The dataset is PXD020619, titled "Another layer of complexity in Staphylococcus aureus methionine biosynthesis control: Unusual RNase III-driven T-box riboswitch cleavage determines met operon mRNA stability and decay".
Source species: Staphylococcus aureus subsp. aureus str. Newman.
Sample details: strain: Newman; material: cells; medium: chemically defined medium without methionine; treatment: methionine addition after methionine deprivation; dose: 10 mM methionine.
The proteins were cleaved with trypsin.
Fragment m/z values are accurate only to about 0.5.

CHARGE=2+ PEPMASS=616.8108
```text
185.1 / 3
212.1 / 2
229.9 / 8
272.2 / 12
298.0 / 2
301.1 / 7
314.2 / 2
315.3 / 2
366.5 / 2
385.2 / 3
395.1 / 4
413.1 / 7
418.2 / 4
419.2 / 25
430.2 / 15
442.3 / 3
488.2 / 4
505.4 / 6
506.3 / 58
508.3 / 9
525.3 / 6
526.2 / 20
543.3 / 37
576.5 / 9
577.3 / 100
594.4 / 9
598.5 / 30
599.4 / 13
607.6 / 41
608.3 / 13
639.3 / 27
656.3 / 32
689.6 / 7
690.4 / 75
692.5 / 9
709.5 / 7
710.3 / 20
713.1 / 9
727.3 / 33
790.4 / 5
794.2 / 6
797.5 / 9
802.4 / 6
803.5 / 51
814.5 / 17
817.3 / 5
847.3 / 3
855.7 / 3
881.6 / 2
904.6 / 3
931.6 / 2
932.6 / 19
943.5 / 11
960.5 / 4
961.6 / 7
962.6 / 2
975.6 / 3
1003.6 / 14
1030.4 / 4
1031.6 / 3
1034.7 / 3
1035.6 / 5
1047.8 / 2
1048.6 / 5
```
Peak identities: 185.1 y(1), 272.2 y(2), 419.2 y(3), 506.3 y(4), 577.3 y(5), 690.4 y(6), 803.5 y(7), 932.6 y(8), 1003.6 y(9), 301.1 b(3), 430.2 b(4), 543.3 b(5), 656.3 b(6), 727.3 b(7), 814.5 b(8), 961.6 b(9), 1048.6 b(10), 488.2 y(4)-H2O, 212.1 b(2)-H2O, 413.1 b(4)-NH3, 525.3 b(5)-H2O, 526.2 b(5)-NH3, 639.3 b(6)-NH3, 709.5 b(7)-H2O, 710.3 b(7)-NH3, 797.5 b(8)-NH3, 943.5 b(9)-H2O, 1030.4 b(10)-H2O, 607.6 p-H2O^2, 962.6 b(9)+i
Plausible peptides:
1. DNAELIASFSR[+10.0083] - high, 99%
Mods: a heavy SILAC label on R11 | Elemental formula: C46[13C]6H83N11[15N]4O19 | Calculated mass: 1231.6072 Da | Precursor error: -0.2 ppm | Matched intensity: 77% | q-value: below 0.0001 | Neutral mass: 1231.607 Da | Residues the ladder does not order: D1-N2